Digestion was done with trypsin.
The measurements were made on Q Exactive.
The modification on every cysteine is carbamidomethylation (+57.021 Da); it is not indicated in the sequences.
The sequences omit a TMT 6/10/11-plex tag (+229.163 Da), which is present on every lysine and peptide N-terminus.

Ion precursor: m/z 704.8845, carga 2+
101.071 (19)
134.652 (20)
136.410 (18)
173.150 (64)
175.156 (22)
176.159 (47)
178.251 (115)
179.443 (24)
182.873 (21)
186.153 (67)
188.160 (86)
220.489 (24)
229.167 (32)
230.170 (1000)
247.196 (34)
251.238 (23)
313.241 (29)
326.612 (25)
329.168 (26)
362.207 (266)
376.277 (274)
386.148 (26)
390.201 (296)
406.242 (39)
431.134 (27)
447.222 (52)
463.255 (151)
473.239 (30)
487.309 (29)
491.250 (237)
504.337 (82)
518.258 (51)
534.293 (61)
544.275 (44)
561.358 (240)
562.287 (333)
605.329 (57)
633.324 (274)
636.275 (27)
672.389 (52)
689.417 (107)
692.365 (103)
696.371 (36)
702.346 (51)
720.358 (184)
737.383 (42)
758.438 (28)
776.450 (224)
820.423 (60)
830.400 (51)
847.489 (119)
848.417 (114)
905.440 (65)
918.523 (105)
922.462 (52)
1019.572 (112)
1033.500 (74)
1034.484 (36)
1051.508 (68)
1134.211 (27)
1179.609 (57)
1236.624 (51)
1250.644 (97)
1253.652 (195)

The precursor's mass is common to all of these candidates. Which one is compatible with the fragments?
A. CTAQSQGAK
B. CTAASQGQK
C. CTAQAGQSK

CTAASQGQK, candidate B. Count of matched b and y ions: 10 for A, 16 for B and 8 for C.

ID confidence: secure, 99%
Peak labels: 101.07 -> immonium Q | 230.17 -> whole tag | 362.21 -> a1 | 376.28 -> y1 | 390.20 -> b1 | 463.26 -> a2 | 473.24 -> b2-H2O | 487.31 -> y2-NH3 | 491.25 -> b2 | 504.34 -> y2 | 534.29 -> a3 | 544.28 -> b3-H2O | 561.36 -> y3 | 562.29 -> b3 | 605.33 -> a4 | 633.32 -> b4 | 672.39 -> y4-NH3 | 689.42 -> y4 | 692.37 -> a5 | 696.37 -> precursor-NH3^2+ | 702.35 -> b5-H2O | 720.36 -> b5 | 758.44 -> y5-H2O | 776.45 -> y5 | 820.42 -> a6 | 830.40 -> b6-H2O | 847.49 -> y6 | 848.42 -> b6 | 905.44 -> b7 | 918.52 -> y7 | 1019.57 -> y8 | 1033.50 -> b8